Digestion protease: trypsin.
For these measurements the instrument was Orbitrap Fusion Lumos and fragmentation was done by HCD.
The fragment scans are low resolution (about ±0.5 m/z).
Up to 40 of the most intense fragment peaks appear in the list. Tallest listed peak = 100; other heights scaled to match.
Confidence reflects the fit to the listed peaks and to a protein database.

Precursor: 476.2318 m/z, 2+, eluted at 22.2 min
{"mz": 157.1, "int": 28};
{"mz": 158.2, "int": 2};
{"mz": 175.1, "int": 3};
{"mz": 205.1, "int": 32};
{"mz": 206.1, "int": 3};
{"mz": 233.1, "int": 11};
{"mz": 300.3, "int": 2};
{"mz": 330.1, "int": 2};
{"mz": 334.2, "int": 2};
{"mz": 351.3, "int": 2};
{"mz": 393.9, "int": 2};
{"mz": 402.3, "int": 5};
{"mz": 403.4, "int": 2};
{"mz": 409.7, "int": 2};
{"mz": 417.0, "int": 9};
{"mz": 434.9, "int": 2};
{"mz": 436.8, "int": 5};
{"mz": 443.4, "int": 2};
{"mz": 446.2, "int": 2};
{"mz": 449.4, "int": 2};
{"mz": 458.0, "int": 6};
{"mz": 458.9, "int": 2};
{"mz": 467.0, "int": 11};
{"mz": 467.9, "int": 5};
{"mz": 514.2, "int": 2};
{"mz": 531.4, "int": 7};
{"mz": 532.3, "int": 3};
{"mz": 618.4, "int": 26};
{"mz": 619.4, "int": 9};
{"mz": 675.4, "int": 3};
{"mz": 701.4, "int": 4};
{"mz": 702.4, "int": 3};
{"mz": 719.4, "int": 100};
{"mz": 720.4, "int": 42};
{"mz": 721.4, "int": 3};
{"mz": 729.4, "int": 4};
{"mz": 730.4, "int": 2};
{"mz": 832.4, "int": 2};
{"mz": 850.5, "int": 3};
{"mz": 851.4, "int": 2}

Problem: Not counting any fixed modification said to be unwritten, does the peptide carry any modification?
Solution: No modifications to list.

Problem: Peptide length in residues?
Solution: 8 residues.

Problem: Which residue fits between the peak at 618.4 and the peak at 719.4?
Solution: The residue matching the gap of 101.0 is threonine (T), residue mass 101.0.

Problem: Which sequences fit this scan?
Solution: TMTSEQVR (confident)

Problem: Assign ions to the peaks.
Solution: 175.1 [y1]; 402.3 [y3]; 531.4 [y4]; 618.4 [y5]; 719.4 [y6]; 850.5 [y7]; 233.1 [b2]; 157.1 [y1-H2O]; 701.4 [y6-H2O]; 832.4 [y7-H2O]; 417.0 [y7-H2O++]; 205.1 [a2]; 467.0 [parent-H2O++]; 619.4 [y5 isotope]; 720.4 [y6 isotope]; 851.4 [y7 isotope]